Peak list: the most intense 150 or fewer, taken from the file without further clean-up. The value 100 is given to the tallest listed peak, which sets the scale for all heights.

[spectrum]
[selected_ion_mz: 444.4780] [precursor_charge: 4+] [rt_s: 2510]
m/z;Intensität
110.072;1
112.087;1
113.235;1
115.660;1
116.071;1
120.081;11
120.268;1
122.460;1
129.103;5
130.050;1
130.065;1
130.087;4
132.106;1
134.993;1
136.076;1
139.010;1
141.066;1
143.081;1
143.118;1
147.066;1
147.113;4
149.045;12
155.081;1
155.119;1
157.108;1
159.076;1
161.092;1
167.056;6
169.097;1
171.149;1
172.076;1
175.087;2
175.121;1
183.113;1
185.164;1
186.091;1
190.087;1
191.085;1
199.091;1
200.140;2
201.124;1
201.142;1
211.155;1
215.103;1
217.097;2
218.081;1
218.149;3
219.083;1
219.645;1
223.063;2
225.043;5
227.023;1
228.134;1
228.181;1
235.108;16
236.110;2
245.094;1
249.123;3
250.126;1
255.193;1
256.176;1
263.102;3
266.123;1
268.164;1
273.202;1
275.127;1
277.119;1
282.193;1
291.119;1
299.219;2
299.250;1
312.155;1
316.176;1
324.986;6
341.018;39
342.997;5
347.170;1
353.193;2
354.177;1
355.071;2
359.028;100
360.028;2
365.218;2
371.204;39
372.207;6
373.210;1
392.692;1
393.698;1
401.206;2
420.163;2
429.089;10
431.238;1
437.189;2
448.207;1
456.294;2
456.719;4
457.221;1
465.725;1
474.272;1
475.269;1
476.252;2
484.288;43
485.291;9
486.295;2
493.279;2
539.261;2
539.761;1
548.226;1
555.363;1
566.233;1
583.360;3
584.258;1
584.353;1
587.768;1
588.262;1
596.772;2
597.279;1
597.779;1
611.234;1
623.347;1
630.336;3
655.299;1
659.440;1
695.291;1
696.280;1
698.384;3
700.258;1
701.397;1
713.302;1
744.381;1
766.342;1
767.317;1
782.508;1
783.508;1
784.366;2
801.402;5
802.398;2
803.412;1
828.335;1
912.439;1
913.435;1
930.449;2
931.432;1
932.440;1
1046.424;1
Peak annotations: 110.072 (immonium H), 112.087 (immonium R-NH3), 120.081 (b2-NH3^2), 129.103 (y1-H2O), 130.087 (y1-NH3), 147.113 (y1), 183.113 (y3^2), 200.140 (y2-H2O), 201.124 (y2-NH3), 201.142 (y2-H2O isotope), 218.149 (y2), 228.181 (a2), 256.176 (b2), 347.170 (QFA internal), 353.193 (b3-H2O), 354.177 (b3-NH3), 365.218 (y3), 371.204 (b3), 372.207 (b3 isotope), 373.210 (b3 2nd isotope), 392.692 (y7-NH3^2), 401.206 (y7^2), 437.189 (GNHQ internal), 456.294 (a4), 456.719 (y8-H2O^2), 457.221 (y8-H2O^2 isotope), 465.725 (y8^2), 475.269 (y4-H2O), 476.252 (y4-NH3), 484.288 (b4), 485.291 (b4 isotope), 486.295 (b4 2nd isotope), 493.279 (y4), 539.261 (y9^2), 539.761 (y9^2 isotope), 555.363 (a5), 583.360 (b5), 587.768 (y10-H2O^2), 588.262 (y10-NH3^2), 596.772 (y10^2), 597.279 (y10^2 isotope), 597.779 (y10^2 2nd isotope), 630.336 (y5), 698.384 (b6), 744.381 (y6), 784.366 (y7-NH3), 801.402 (y7), 912.439 (y8-H2O), 930.449 (y8)
Call: RVDLVDFEGNHQFAK
How sure: 0.99
PTMs: none | Formula: C79H119N23O24 | Mass error: +1.7 ppm | Explained intensity: 42% | Taxon: Homo sapiens | Neutral mass: 1773.883 Da

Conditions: organism=Homo sapiens. These are HCD spectra.